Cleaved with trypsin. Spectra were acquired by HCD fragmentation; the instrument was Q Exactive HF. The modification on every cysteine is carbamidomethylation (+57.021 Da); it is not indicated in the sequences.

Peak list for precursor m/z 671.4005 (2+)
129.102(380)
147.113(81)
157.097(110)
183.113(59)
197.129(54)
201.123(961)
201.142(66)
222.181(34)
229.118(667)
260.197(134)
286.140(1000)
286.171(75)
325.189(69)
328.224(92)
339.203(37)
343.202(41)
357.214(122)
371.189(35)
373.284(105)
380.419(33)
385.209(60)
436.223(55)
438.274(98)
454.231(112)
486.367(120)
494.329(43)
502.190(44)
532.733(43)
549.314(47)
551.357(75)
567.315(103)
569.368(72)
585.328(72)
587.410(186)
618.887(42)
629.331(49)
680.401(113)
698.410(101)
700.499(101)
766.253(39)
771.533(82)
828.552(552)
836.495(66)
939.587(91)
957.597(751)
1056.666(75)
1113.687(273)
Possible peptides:
* DLGVEGALTLLLK	99%
Monoisotopic mass: 1340.7915 Da | Mass error: -3.8 ppm
Ions assigned:
129.102(380) (y1-H2O)
147.113(81) (y1)
157.097(110) (internal-GV)
183.113(59) (?)
197.129(54) (?)
201.123(961) (a2)
201.142(66) (?)
222.181(34) (?)
229.118(667) (b2)
260.197(134) (y2)
286.140(1000) (b3)
286.171(75) (?)
325.189(69) (?)
328.224(92) (internal-LTL)
339.203(37) (?)
343.202(41) (?)
357.214(122) (a4)
371.189(35) (?)
373.284(105) (y3)
380.419(33) (?)
385.209(60) (b4)
436.223(55) (?)
438.274(98) (?)
454.231(112) (?)
486.367(120) (y4)
494.329(43) (?)
502.190(44) (?)
532.733(43) (?)
549.314(47) (?)
551.357(75) (?)
567.315(103) (?)
569.368(72) (?)
585.328(72) (?)
587.410(186) (y5)
618.887(42) (?)
629.331(49) (?)
680.401(113) (?)
698.410(101) (?)
700.499(101) (y6)
766.253(39) (?)
771.533(82) (y7)
828.552(552) (y8)
836.495(66) (?)
939.587(91) (y9-H2O)
957.597(751) (y9)
1056.666(75) (y10)
1113.687(273) (y11)